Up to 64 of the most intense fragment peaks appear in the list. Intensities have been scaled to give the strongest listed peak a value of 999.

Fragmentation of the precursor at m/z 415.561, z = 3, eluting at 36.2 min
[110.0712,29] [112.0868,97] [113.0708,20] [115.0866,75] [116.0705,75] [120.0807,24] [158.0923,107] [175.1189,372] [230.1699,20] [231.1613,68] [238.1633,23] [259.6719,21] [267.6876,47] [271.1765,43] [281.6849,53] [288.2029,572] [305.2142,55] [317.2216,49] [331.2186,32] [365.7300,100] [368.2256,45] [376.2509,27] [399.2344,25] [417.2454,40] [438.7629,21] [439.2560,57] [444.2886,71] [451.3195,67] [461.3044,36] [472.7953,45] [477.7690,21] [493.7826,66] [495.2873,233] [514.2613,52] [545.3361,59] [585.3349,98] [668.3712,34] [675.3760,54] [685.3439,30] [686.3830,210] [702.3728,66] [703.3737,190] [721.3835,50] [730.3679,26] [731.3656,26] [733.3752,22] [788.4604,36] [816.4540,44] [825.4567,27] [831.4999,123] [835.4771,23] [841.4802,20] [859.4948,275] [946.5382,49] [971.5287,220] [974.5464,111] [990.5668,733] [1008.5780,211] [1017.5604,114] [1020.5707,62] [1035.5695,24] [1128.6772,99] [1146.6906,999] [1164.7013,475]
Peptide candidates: {"[+304.2071]-RTVS[+79.9663]EIR": "firm"}
PTMs: a TMTpro tag on the N-terminus and phosphorylation on S4; Calculated mass: 1243.6610 Da; Share of listed intensity explained: 31%; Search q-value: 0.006; Neutral mass: 1243.661 Da; Order not fixed by the main ion series: none
Peak assignments: 112.0868 = imm R-NH3, 158.0923 = y1-NH3, 175.1189 = y1, 231.1613 = b1++, 271.1765 = y2-NH3, 281.6849 = b2++, 288.2029 = y2, 305.2142 = whole tag, 331.2186 = b3++, 365.7300 = b4-H3PO4++, 399.2344 = y3-H2O, 417.2454 = y3, 545.3361 = b2-NH3, 585.3349 = y5-H3PO4, 686.3830 = y6-H3PO4, 859.4948 = b5-H3PO4

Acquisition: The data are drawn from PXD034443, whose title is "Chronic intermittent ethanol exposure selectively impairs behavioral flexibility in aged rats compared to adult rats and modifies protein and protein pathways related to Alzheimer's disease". The sample analysed here came from Rattus norvegicus. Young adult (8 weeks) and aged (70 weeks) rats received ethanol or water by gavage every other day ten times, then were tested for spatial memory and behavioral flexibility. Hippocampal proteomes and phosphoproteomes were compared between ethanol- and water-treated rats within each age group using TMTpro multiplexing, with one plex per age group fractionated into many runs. Recorded for this sample: material: hippocampus; time: young adult (8 weeks old at start); extract: phosphopeptide enrichment; tmt mix: ethanol gavage and water gavage rats; fraction: 10. The proteins had been digested by trypsin. Spectra were acquired on Q Exactive HF.